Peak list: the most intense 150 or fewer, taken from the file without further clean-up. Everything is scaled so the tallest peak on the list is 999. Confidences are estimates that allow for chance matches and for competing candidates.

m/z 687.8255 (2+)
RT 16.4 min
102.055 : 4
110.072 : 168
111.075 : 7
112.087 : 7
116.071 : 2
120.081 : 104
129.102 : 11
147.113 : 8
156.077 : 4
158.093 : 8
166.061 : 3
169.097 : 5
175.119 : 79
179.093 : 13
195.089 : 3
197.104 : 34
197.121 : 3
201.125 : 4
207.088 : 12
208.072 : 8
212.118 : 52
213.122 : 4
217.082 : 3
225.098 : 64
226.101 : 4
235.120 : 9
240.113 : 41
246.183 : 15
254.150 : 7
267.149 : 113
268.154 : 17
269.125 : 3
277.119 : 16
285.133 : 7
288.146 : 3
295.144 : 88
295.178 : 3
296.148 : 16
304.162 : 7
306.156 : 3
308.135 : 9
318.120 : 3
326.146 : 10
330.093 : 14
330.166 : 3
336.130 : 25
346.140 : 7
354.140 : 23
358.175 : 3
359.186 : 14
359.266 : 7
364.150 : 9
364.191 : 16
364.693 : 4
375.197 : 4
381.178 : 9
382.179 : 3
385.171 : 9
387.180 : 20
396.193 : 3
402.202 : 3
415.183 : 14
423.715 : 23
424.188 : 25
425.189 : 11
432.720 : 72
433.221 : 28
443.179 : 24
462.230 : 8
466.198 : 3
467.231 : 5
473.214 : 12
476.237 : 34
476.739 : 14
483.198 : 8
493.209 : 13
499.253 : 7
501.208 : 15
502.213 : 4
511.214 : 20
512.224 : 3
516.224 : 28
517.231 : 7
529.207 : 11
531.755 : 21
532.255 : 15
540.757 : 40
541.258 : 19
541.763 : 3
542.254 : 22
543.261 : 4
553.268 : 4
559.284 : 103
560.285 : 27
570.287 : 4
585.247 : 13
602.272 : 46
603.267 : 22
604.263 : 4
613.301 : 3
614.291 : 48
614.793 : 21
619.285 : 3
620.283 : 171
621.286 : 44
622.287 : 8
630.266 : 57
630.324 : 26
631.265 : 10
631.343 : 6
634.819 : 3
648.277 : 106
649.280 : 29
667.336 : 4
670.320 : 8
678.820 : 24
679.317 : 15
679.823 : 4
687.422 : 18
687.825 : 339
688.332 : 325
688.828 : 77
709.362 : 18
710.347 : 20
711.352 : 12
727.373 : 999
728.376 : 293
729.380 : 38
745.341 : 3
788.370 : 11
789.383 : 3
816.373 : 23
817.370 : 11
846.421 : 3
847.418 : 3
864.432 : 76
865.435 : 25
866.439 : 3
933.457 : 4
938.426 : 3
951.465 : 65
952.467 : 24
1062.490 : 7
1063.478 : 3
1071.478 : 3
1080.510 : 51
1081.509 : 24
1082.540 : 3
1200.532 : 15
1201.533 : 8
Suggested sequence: FFESHPAPSAER (prob. 99%)
Modifications: none | Elemental formula: C62H87N17O19 | Precursor error: +0.0 ppm | Explained intensity: 89% | Protein: Puromycin-sensitive aminopeptidase (NPEPPS, P55786) | Location: 871-882 | Order not fixed by the main ion series: none
Annotated peaks:
| m/z | ion |
|---|---|
| 175.12 | y1 |
| 304.16 | y2 |
| 375.20 | y3 |
| 462.23 | y4 |
| 559.28 | y5 |
| 630.32 | y6 |
| 727.37 | y7 |
| 364.19 | y7(2+) |
| 864.43 | y8 |
| 432.72 | y8(2+) |
| 951.47 | y9 |
| 476.24 | y9(2+) |
| 1080.51 | y10 |
| 540.76 | y10(2+) |
| 614.29 | y11(2+) |
| 295.14 | b2 |
| 424.19 | b3 |
| 511.21 | b4 |
| 648.28 | b5 |
| 816.37 | b7 |
| 1200.53 | b11 |
| 158.09 | y1-NH3 |
| 358.18 | y3-NH3 |
| 542.25 | y5-NH3 |
| 613.30 | y6-NH3 |
| 709.36 | y7-H2O |
| 710.35 | y7-NH3 |
| 846.42 | y8-H2O |
| 423.72 | y8-H2O(2+) |
| 933.46 | y9-H2O |
| 467.23 | y9-H2O(2+) |
| 1062.49 | y10-H2O |
| 1063.48 | y10-NH3 |
| 531.76 | y10-H2O(2+) |
| 493.21 | b4-H2O |
| 630.27 | b5-H2O |
| 267.15 | a2 |
| 396.19 | a3 |
| 620.28 | a5 |
| 788.37 | a7 |
| 678.82 | precursor-H2O(2+) |
| 687.83 | precursor(2+) |
| 169.10 | internal PA |
| 197.10 | internal SH-CO |
| 207.09 | internal SH-H2O |
| 217.08 | internal ES |
| 225.10 | internal SH |
| 235.12 | internal HP |
| 277.12 | internal FE |
| 306.16 | internal HPA |
| 336.13 | internal ESH-H2O |
| 346.14 | internal FES-H2O |
| 354.14 | internal ESH |
| 364.15 | internal FES |
| 385.17 | internal PSAE |
| 501.21 | internal FESH |
| 102.06 | immonium E |
| 110.07 | immonium H |
| 112.09 | immonium R-NH3 |
| 120.08 | immonium F |
| 111.08 | immonium H M+1 |
| 226.10 | internal SH M+1 |
| 268.15 | a2 M+1 |
| 296.15 | b2 M+1 |
| 364.69 | y7(2+) M+1 |
| 425.19 | b3 M+1 |
| 433.22 | y8(2+) M+1 |
| 476.74 | y9(2+) M+1 |
| 502.21 | internal FESH M+1 |
| 532.26 | y10-H2O(2+) M+1 |
| 541.26 | y10(2+) M+1 |
| 541.76 | y10(2+) M+2 |
| 543.26 | y5-NH3 M+1 |
| 560.29 | y5 M+1 |
| 614.79 | y11(2+) M+1 |
| 621.29 | a5 M+1 |
| 622.29 | a5 M+2 |
| 631.27 | b5-H2O M+1 |
| 649.28 | b5 M+1 |
| 679.32 | precursor-H2O(2+) M+1 |
| 679.82 | precursor-H2O(2+) M+2 |
| 688.33 | precursor(2+) M+1 |
| 688.83 | precursor(2+) M+2 |
| 711.35 | y7-NH3 M+1 |
| 728.38 | y7 M+1 |
| 729.38 | y7 M+2 |
| 817.37 | b7 M+1 |
| 865.44 | y8 M+1 |
| 866.44 | y8 M+2 |
| 952.47 | y9 M+1 |
| 1081.51 | y10 M+1 |
| 1201.53 | b11 M+1 |

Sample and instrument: The specimen is from Homo sapiens. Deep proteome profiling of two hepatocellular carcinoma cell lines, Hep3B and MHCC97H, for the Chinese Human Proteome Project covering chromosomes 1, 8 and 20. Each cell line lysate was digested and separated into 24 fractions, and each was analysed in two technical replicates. These are HCD spectra.